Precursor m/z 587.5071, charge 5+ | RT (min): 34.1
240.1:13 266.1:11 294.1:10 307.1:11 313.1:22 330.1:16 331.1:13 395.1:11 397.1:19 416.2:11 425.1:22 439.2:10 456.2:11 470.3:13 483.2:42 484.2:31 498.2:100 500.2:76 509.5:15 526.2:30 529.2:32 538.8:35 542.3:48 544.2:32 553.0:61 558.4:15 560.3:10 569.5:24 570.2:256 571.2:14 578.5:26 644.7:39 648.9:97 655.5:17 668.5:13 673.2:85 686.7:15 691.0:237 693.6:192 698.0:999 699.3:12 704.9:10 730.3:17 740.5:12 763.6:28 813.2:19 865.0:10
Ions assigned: 526.2 [b5], 763.6 [b14^2], 498.2 [a5]
Top candidate: INKAVGDKLPEC(+57.02)EAVC(+57.02)GKPKNPANPVQ
Match confidence: fairly high, 90%
Mods: carbamidomethylation on C12 and carbamidomethylation on C16; Chemical formula: C125H209N37O40S2; Theoretical neutral mass: 2932.4899 Da; Share of listed intensity explained: 6%; Backbone bonds with an ion: 2 of 26; Precursor neutral mass: 2932.499 Da; Peptide ends: one end was not made by the enzyme

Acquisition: The sample material stems from Homo sapiens. Sample conditions: method: Orbitrap Fusion Lumos, chymotrypsin digest, CID. The proteins were cleaved with chymotrypsin. Spectra were acquired by CID fragmentation. The fragment scans are low resolution (about ±0.5 m/z).